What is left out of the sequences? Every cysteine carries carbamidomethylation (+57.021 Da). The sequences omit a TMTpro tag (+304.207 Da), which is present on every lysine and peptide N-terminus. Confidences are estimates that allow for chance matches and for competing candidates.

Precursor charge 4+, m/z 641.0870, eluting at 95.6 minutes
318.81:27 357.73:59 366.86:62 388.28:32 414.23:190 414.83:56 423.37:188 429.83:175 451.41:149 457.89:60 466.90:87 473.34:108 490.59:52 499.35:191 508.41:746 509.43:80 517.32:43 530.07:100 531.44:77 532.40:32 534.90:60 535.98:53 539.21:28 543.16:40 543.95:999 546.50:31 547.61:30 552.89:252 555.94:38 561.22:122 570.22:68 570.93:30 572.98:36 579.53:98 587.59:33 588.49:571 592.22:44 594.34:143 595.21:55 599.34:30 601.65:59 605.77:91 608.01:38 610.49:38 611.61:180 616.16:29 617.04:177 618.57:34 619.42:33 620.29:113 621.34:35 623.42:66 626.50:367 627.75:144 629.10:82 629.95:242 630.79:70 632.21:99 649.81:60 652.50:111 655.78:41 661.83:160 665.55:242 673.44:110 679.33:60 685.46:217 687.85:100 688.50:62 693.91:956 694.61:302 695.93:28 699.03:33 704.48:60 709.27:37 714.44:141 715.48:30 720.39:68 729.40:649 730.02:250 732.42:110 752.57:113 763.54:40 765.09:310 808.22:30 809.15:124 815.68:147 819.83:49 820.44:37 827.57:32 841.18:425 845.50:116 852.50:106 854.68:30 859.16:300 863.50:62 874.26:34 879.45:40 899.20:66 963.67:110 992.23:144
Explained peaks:
451.41 y1+ +K
508.41 y2+ +G
579.53 y3+ +A
429.83 y6++ +AE(na)G
473.34 y7++ +S
594.34 y9++ +EL
629.95 y10++ +A
665.55 y11++ +A
693.91 y12++ +G
729.40 y13++ +A
765.09 y14++ +A
815.68 y15++ +T
859.16 y16++ +S
732.42 b5+
845.50 b6+ +L
588.49 b10++
617.04 b11++ +G
652.50 b12++ +A
687.85 b13++ +A
752.57 b14++ +E
809.15 b15++ +L
852.50 b16++ +S
963.67 b18++ +AE(na)
992.23 b19++ +G
714.44 b5-H2O+
509.43 y2+ 13C
715.48 b5-H2O+ 13C
Candidate peptides: {"GPADSLSTAAGAAELSAEGAGK plus a sodium ion in place of a proton (+21.982 Da), site not determined": 0.90}
Source protein: Interferon regulatory factor 2-binding protein 2 (IRF2BP2, Q7Z5L9); Residues: 268-289; Organism: Homo sapiens

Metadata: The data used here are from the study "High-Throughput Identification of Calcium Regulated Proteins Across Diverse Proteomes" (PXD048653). Origin (species): Homo sapiens. The sample: strain: HEK293T; material: cell lysate, soluble fraction after heating; treatment: thermal gradient 42-62 °C (PISA); fraction: 2. Enzymatic digestion was performed using trypsin. Mass spectrometer Orbitrap Eclipse, fragmentation CID. The fragment scans are low resolution (about ±0.5 m/z).